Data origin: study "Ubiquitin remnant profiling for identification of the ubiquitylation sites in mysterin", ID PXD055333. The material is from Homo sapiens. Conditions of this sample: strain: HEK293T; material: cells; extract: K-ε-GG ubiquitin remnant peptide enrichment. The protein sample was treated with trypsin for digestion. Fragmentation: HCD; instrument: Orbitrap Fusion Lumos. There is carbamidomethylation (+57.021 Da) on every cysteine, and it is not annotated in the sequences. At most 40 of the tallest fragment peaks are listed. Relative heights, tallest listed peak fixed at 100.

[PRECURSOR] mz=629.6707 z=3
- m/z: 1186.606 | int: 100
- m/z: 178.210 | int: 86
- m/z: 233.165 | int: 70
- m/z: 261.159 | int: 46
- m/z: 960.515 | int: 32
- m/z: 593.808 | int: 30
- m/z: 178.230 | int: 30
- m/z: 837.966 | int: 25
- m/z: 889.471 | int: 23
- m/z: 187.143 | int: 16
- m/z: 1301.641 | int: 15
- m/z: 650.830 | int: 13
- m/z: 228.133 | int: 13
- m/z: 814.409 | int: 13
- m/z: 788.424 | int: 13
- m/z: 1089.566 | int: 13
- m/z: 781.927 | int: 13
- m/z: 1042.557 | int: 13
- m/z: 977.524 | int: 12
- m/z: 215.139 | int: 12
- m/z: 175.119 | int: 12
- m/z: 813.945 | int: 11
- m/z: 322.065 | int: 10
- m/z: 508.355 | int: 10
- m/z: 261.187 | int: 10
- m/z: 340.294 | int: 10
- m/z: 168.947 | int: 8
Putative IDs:
- IFVGGLNPEATEEK[GG]IR, 0.99
Calculated mass: 1885.9898 Da; Precursor error: +0.3 ppm; Explained intensity: 55%; Bond coverage: 8 of 15; Observed mass: 1885.990 Da; Residues the ladder does not order: I1-F2, V3-L6, E12-I15
Fragment annotation: 175.119 is y1, 228.133 is internal-LN, 233.165 is a2, 261.159 is b2, 593.808 is y9²⁺, 650.830 is y10²⁺, 788.424 is y5, 889.471 is y6, 960.515 is y7, 1089.566 is y8, 1186.606 is y9